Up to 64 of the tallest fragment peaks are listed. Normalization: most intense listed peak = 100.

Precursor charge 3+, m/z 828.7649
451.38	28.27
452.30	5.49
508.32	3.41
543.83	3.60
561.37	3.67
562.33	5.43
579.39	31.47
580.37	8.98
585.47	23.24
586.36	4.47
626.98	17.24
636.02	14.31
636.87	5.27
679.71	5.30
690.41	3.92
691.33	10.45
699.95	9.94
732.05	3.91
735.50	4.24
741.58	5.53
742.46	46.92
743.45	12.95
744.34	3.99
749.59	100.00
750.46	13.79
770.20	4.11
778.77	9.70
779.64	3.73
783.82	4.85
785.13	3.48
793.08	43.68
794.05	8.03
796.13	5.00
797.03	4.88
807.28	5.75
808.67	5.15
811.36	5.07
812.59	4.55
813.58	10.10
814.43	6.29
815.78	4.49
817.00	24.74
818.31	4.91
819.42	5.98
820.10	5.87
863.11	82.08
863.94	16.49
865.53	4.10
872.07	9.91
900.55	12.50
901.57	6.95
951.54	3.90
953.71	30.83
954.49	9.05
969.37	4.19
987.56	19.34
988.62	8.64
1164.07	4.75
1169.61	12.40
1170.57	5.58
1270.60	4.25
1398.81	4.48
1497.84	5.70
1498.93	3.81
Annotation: 451.38 = y1+ +K[TMTpro], 579.39 = y2+ +Q, 742.46 = y3+ +Y, 813.58 = y4+ +A, 900.55 = y5+ +S, 987.56 = y6+ +S, 543.83 = y7++ +V, 1169.61 = b8+, 585.47 = b8++, 1270.60 = b9+ +T, 636.02 = b9++, 1398.81 = b10+ +Q, 699.95 = b10++, 1497.84 = b11+ +V, 749.59 = b11++, 793.08 = b12++ +S, 872.07 = b14++ +SA, 953.71 = b15++ +Y, 626.98 = b9-H2O++, 863.11 = b14-H2O++, 452.30 = y1+ iso1, 580.37 = y2+ iso1, 743.45 = y3+ iso1, 814.43 = y4+ iso1, 901.57 = y5+ iso1, 988.62 = y6+ iso1, 1170.57 = b8+ iso1, 1498.93 = b11+ iso1
Assignment: [TMTpro]-N[Deamidated]ASTFEDVTQVSSAYQK[TMTpro]
Posterior probability: 55%
Competing matches: -
Precursor neutral mass: 2483.273 Da

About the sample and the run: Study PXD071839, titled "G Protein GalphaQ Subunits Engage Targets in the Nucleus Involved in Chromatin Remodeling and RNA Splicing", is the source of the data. The origin of the sample is Homo sapiens. Protein digestion was performed with trypsin. Fragment spectra were generated by CID and measured on Orbitrap Fusion. Fragment tolerance: 0.5 m/z.